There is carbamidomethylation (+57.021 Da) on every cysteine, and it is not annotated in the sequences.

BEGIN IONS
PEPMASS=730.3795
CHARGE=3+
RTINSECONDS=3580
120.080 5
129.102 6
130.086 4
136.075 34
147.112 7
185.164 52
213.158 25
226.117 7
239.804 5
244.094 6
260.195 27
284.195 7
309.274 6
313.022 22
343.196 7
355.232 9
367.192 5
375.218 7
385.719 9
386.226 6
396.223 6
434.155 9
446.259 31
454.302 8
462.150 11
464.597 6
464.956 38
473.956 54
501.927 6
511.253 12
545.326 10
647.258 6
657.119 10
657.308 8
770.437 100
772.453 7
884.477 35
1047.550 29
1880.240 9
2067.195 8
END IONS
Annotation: y1 (147.11) | y2 (260.20) | y3 (375.22) | y4 (446.26) | y5 (545.33) | y7 (770.44) | y7^2 (385.72) | y8 (884.48) | y9 (1047.55) | b2 (213.16) | b3 (284.20) | b5 (454.30) | y1-H2O (129.10) | y1-NH3 (130.09) | a2 (185.16) | internal PQ (226.12) | internal NE (244.09) | internal AGLT (343.20) | internal PQVA (396.22) | imm(Y) (136.08)
Peptide: LVAGLTANEGSQYNPQVADLK at M+1
Estimated probability: 0.90
Other possibilities: none
Calculated monoisotopic mass: 2187.1172 Da
Explained intensity: 63%

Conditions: Sample organism: Homo sapiens. Cleavage enzyme: trypsin. The fragmentation method was HCD.